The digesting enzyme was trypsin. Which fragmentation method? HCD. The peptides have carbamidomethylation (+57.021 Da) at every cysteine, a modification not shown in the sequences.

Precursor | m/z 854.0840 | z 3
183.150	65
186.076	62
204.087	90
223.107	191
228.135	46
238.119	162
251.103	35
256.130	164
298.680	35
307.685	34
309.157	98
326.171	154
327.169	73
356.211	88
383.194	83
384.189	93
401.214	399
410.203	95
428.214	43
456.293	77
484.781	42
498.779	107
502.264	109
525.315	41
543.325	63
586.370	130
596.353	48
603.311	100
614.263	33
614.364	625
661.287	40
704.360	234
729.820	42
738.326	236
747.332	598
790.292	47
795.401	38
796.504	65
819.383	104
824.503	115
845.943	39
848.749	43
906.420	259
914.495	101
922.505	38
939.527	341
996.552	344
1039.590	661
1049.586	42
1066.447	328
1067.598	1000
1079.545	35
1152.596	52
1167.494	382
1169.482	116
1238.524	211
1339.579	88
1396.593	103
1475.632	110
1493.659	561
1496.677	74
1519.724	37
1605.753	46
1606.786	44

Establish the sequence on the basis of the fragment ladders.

Precursor m/z 854.0840 at 3+ works out to 2559.230 Da neutral mass.

y ions, from the C-terminus, starting at water plus a proton (19.018):
y(n) 401.214: +382.196 = a gap, left open
y(n) 502.264: +101.050 = T
y(n) 603.311: +101.047 = T
y(n) 704.360: +101.049 = T
y(n) 819.383: +115.023 = D
y(n) 906.420: +87.037 = S
y(n) 1066.447: +160.027 = C(+57.02)
y(n) 1167.494: +101.047 = T
y(n) 1238.524: +71.030 = A
y(n) 1339.579: +101.055 = T
y(n) 1396.593: +57.014 = G
y(n) 1493.659: +97.066 = P
What remains between the final y ion and the whole peptide (MH+)? 1066.58 = a gap, left open

b series, N-terminal residue first, counted from a proton (1.007):
b(n) 456.293: +455.286 = a gap, left open
b(n) 543.325: +87.032 = S
b(n) 614.364: +71.039 = A
b(n) 824.503: +210.139 = possibly L/I + P
b(n) 939.527: +115.024 = D
b(n) 996.552: +57.025 = G
b(n) 1067.598: +71.046 = A

That gives [gap 455.286]SA[gap 210.139]DGAPGTATCSDTTT[gap 382.196]; these steps do not settle the rest.

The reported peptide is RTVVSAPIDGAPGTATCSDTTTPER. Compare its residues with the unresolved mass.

RTVV accounts for the 455.286 gap (calc. 455.286).
PI accounts for the 210.139 gap (calc. 210.137).
PER accounts for the 382.196 gap (calc. 382.196).
The peptide's calculated mass is 2559.223 Da.

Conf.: 99%
Matched peaks:
m/z 238.119: int(SAP-H2O)
m/z 256.130: int(SAP)
m/z 298.680: b6-H2O++
m/z 307.685: b6++
m/z 326.171: int(PID)
m/z 327.169: int(APGT)
m/z 356.211: b7++
m/z 383.194: int(PIDG)
m/z 384.189: y3-NH3
m/z 401.214: y3
m/z 428.214: int(PGTAT)
m/z 456.293: b4
m/z 498.779: b10++
m/z 502.264: y4
m/z 525.315: b5-H2O
m/z 543.325: b5
m/z 586.370: a6
m/z 596.353: b6-H2O
m/z 603.311: y5
m/z 614.364: b6
m/z 661.287: y12-H2O++
m/z 704.360: y6
m/z 738.326: y14-H2O++
m/z 747.332: y14++
m/z 796.504: a8
m/z 819.383: y7
m/z 824.503: b8
m/z 906.420: y8
m/z 922.505: b9-NH3
m/z 939.527: b9
m/z 996.552: b10
m/z 1039.590: a11
m/z 1049.586: b11-H2O
m/z 1066.447: y9
m/z 1067.598: b11
m/z 1167.494: y10
m/z 1238.524: y11
m/z 1339.579: y12
m/z 1396.593: y13
m/z 1475.632: y14-H2O
m/z 1493.659: y14